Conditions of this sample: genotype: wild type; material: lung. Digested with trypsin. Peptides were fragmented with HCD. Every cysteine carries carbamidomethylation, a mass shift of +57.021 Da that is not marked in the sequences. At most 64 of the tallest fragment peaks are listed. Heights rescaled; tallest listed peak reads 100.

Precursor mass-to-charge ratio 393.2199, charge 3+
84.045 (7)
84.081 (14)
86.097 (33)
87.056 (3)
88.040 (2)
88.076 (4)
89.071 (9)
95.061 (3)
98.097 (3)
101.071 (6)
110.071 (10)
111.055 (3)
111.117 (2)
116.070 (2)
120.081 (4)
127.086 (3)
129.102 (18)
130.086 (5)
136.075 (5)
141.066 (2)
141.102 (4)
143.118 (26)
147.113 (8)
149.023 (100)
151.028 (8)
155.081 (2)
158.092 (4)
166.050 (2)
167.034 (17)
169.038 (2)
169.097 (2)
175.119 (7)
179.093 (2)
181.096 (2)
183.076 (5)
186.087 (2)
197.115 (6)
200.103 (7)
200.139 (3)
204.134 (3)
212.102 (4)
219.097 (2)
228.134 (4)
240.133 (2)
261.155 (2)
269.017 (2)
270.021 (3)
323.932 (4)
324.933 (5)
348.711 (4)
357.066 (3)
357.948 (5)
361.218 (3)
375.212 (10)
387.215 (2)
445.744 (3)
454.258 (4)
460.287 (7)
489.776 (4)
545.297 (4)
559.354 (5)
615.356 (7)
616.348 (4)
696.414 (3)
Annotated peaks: 175.12: y(1) | 361.22: y(3) | 460.29: y(4) | 559.35: y(5) | 696.41: y(6) | 348.71: y(6)++ | 454.26: y(8)++ | 489.78: y(9)++ | 200.10: b(2) | 158.09: y(1)-NH3 | 445.74: y(8)-NH3++ | 545.30: y(10)-NH3++ | 183.08: b(2)-NH3 | 387.22: precursor-H2O+++ | 84.05: immonium Q-NH3 | 87.06: immonium N | 101.07: immonium Q | 110.07: immonium H
What it could be:
* AQAPNHVVVSR: confident, 99%
Formula: C50H84N18O15
Calculated monoisotopic mass: 1176.6364 Da
Bond coverage: 7 of 10
Measured neutral mass: 1176.638 Da
Termini: one end was not made by the enzyme